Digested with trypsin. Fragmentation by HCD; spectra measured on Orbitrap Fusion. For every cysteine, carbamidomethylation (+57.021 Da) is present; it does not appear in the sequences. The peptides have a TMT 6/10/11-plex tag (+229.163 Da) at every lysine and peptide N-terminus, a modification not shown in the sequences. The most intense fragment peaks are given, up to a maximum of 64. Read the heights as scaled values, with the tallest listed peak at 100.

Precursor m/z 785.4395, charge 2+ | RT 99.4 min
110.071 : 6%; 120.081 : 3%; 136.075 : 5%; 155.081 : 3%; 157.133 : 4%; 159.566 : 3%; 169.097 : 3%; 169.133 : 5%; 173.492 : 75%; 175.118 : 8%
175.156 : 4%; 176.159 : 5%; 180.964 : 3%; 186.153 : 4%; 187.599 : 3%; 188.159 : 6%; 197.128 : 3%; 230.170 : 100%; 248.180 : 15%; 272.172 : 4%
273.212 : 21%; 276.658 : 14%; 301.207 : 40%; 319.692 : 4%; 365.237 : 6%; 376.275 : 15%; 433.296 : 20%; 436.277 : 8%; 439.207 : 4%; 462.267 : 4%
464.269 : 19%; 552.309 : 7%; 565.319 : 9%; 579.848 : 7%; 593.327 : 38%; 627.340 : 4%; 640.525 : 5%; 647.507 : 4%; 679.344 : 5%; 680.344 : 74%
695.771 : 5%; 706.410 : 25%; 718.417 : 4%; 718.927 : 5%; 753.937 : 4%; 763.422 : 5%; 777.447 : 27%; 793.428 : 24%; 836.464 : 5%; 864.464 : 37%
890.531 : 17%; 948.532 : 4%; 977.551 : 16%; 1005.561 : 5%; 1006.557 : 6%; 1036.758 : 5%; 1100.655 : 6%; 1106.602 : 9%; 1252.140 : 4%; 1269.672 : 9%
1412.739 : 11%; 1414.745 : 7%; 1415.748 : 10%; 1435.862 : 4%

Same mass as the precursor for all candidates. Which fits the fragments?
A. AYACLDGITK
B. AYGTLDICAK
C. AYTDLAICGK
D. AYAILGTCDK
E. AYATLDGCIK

C
Count the b and y ions that match: 5 for A, 6 for B, 16 for C, 5 for D and 7 for E.

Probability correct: 0.99
Ions assigned: 230.170: tag ion | 680.344: b4 | 301.207: b1 | 593.327: y3 | 864.464: b6 | 777.447: y5 | 706.410: y4 | 793.428: b5 | 273.212: a1 | 433.296: y2 | 464.269: b2 | 890.531: y6 | 977.551: b7 | 376.275: y1 | 1106.602: y8 | 1269.672: y9 | 565.319: b3 | 436.277: a2 | 136.075: imm Y | 1005.561: y7